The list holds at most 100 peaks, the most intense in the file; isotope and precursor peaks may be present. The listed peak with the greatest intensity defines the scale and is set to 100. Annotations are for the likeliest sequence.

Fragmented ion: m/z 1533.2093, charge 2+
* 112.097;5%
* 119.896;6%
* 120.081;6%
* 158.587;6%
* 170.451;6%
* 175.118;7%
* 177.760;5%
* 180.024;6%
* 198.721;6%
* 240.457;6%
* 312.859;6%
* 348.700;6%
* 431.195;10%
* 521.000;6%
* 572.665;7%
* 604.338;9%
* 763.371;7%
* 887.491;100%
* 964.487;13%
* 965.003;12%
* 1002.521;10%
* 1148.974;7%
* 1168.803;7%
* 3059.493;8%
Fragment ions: 175.118 -> y1, 604.338 -> y5, 887.491 -> y8, 1002.521 -> y9, 964.487 -> y17++, 120.081 -> F immonium
Match: (ac)-SDFDSNPFADPDLNNPFKDPSVTQVTR
Confidence: 60%
Observed mass: 3064.404 Da

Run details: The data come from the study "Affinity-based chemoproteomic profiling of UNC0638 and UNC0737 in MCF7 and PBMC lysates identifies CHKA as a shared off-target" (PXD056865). Source organism: Homo sapiens. Sample conditions: strain: MCF7; material: whole cell lysate; extract: affinity pull-down on immobilised UNC0965 (biotinylated UNC0638). The digestion used trypsin. Data acquired on Q Exactive. Peaks come from MaxQuant's processed lists, in which most multiply charged fragments are given as 1+.